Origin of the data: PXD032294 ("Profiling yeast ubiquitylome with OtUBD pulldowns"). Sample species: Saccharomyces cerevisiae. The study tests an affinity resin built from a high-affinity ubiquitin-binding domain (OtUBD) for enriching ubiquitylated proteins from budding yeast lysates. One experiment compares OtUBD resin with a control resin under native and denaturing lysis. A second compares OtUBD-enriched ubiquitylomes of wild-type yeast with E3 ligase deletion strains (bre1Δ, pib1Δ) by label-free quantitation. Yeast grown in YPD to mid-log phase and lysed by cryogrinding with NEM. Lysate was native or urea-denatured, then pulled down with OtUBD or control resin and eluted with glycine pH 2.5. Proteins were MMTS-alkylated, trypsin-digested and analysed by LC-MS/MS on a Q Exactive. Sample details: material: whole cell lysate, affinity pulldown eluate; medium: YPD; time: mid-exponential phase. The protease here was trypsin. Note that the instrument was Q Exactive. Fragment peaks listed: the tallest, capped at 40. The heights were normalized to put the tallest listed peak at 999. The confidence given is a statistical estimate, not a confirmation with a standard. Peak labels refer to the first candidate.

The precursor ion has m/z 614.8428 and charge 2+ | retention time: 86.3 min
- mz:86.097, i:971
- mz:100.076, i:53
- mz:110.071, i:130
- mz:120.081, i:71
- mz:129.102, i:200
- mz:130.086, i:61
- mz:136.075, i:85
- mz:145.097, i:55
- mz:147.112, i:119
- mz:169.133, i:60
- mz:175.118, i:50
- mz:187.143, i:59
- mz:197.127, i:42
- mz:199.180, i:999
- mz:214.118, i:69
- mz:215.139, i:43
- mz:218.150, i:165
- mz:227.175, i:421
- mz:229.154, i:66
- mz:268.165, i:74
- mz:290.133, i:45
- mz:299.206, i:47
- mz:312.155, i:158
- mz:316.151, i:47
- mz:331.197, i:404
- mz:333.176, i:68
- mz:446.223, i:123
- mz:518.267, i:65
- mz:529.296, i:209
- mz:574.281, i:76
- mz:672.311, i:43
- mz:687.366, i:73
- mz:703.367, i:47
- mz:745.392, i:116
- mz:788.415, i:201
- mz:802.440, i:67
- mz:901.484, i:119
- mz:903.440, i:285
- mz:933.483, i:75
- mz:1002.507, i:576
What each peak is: 147.112 is y1; 331.197 is y3; 446.223 is y4; 574.281 is y5; 687.366 is y6; 788.415 is y7; 903.440 is y8; 1002.507 is y9; 227.175 is b2; 129.102 is y1-H2O; 130.086 is y1-NH3; 199.180 is a2; 187.143 is int(TL-CO); 197.127 is int(TL-H2O); 215.139 is int(TL); 316.151 is int(VDT); 86.097 is imm(L/I)
Top candidate: LIVDTLQDPSK
Confidence in the match: 99%
Alternatives: none
Share of listed intensity explained: 71%
Precursor neutral mass: 1227.671 Da